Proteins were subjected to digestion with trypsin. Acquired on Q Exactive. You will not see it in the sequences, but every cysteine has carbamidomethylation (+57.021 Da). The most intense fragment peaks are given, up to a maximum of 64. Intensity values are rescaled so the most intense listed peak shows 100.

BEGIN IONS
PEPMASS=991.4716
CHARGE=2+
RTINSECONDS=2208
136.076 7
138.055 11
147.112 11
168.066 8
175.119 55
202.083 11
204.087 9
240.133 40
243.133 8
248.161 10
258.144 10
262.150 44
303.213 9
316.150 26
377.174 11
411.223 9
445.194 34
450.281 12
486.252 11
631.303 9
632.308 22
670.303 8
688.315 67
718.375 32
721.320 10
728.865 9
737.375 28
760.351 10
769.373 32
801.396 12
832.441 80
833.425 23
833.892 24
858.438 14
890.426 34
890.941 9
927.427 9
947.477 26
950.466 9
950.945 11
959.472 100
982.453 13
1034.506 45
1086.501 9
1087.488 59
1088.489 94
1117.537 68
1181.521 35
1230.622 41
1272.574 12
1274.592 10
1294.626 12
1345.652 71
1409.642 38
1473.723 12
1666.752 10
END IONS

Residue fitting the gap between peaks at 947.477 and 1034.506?
The step is 87.029; serine (S) has residue mass 87.032 and matches it.

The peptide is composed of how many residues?
17 residues long.

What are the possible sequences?
1. SDIEKDIM(ox)SDTSGHFKR | secure

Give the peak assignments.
[(959.472, "precursor-CH4SO 2+"), (832.441, "y7"), (1345.652, "y12-CH4SO"), (1117.537, "y10-CH4SO"), (688.315, "b6"), (175.119, "y1"), (1034.506, "y9"), (1230.622, "y11-CH4SO"), (1409.642, "y12"), (1181.521, "y10"), (445.194, "b4"), (890.426, "y15 2+"), (769.373, "y13 2+"), (737.375, "y13-CH4SO 2+"), (316.150, "b3"), (947.477, "y8"), (833.892, "y14 2+"), (858.438, "y15-CH4SO 2+"), (982.453, "precursor-H2O 2+"), (801.396, "b7"), (1294.626, "y11"), (450.281, "y3"), (486.252, "internal DIEK"), (303.213, "y2"), (670.303, "b6-H2O")]